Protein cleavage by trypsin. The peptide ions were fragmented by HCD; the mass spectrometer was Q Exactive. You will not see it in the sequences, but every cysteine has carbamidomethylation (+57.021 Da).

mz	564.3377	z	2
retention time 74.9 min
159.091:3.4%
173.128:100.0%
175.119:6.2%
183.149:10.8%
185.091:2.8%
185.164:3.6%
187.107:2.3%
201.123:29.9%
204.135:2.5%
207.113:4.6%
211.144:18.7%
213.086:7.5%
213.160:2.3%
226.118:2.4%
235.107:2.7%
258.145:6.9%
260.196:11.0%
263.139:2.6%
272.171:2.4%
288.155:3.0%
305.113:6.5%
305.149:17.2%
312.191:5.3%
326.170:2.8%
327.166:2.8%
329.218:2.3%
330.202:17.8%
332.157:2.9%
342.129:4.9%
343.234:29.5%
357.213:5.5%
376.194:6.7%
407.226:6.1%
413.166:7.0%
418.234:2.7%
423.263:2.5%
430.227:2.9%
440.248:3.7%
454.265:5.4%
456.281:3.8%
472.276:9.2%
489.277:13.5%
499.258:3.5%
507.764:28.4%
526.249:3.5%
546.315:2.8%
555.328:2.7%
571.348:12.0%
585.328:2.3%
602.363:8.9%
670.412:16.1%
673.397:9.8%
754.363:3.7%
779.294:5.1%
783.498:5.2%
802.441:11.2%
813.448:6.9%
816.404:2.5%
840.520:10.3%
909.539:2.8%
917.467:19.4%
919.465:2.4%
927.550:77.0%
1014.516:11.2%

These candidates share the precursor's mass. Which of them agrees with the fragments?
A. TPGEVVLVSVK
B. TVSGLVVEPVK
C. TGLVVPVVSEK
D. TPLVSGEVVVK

B
b and y ions with a match: 0 for A, 9 for B, 0 for C and 1 for D.

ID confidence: confident, 99%
Peak identities: 173.128 a2, 185.164 int. LV-CO, 187.107 int. VS, 201.123 b2, 213.160 int. LV, 258.145 int. SGL, 288.155 b3, 327.166 b4-H2O, 343.234 y3, 357.213 int. VSGL, 440.248 b5-H2O, 454.265 y4-H2O, 472.276 y4, 555.328 parent-H2O++, 571.348 y5, 670.412 y6, 783.498 y7, 840.520 y8, 909.539 y9-H2O, 927.550 y9
Probable second peptide in the scan: IPDEAILSNR/2 at m/z 564.31, with 175.119 y1, 211.144 b2, 326.170 b3, 376.194 y3, 489.277 y4, 526.249 b5, 602.363 y5, 673.397 y6, 802.441 y7, 917.467 y8, 1014.516 y9